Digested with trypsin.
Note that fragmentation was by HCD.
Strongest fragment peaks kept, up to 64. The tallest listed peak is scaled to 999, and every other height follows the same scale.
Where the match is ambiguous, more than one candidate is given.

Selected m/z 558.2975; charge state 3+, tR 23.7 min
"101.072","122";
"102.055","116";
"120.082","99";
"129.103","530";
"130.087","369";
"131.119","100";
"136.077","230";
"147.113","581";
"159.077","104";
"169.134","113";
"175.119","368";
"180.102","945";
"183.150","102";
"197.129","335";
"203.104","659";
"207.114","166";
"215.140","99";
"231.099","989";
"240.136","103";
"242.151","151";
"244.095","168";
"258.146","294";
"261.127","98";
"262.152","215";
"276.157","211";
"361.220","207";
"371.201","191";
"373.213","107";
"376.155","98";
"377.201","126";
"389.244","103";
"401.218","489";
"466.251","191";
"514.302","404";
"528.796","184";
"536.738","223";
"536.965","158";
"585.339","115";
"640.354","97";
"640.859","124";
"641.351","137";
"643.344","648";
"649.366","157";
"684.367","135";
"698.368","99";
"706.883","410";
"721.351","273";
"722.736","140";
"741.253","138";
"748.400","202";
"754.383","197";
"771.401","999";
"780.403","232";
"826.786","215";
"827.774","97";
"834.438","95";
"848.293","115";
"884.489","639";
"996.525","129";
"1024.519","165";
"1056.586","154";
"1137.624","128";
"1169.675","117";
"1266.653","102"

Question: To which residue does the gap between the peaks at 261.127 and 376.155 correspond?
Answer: The residue mass of aspartate (D) is 115.027, which matches the gap of 115.028.

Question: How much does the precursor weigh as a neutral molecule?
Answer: Neutral mass = 3 × (m/z − 1.00728) = 1671.871 Da.

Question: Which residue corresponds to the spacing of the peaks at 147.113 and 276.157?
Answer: Delta = 129.044; match: glutamate (E) (residue mass 129.043).

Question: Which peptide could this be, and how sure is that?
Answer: LM[Oxidation]DQINSRPNVLEK, near certain

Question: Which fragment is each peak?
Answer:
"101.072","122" immonium Q;
"102.055","116" immonium E;
"120.082","99" n/a;
"129.103","530" y1-H2O;
"130.087","369" y1-NH3;
"131.119","100" n/a;
"136.077","230" n/a;
"147.113","581" y1;
"159.077","104" n/a;
"169.134","113" n/a;
"175.119","368" n/a;
"180.102","945" n/a;
"183.150","102" n/a;
"197.129","335" b2-CH4SO;
"203.104","659" n/a;
"207.114","166" n/a;
"215.140","99" n/a;
"231.099","989" n/a;
"240.136","103" n/a;
"242.151","151" n/a;
"244.095","168" n/a;
"258.146","294" y2-H2O;
"261.127","98" b2;
"262.152","215" n/a;
"276.157","211" y2;
"361.220","207" n/a;
"371.201","191" n/a;
"373.213","107" n/a;
"376.155","98" b3;
"377.201","126" n/a;
"389.244","103" y3;
"401.218","489" n/a;
"466.251","191" n/a;
"514.302","404" n/a;
"528.796","184" y9 2+;
"536.738","223" n/a;
"536.965","158" parent-CH4SO 3+;
"585.339","115" y10 2+;
"640.354","97" n/a;
"640.859","124" y11-NH3 2+;
"641.351","137" n/a;
"643.344","648" n/a;
"649.366","157" y11 2+;
"684.367","135" n/a;
"698.368","99" y12-NH3 2+;
"706.883","410" y12 2+;
"721.351","273" n/a;
"722.736","140" n/a;
"741.253","138" n/a;
"748.400","202" y13-CH4SO 2+;
"754.383","197" n/a;
"771.401","999" y13-H2O 2+;
"780.403","232" y13 2+;
"826.786","215" n/a;
"827.774","97" n/a;
"834.438","95" n/a;
"848.293","115" n/a;
"884.489","639" n/a;
"996.525","129" n/a;
"1024.519","165" n/a;
"1056.586","154" y9;
"1137.624","128" n/a;
"1169.675","117" y10;
"1266.653","102" n/a
Looks chimeric with: TEIQELPER, 2+, precursor 557.79. Ions: y1 175.119, b2 231.099, y3 401.218, y4 514.302, y5 643.344, y7 884.489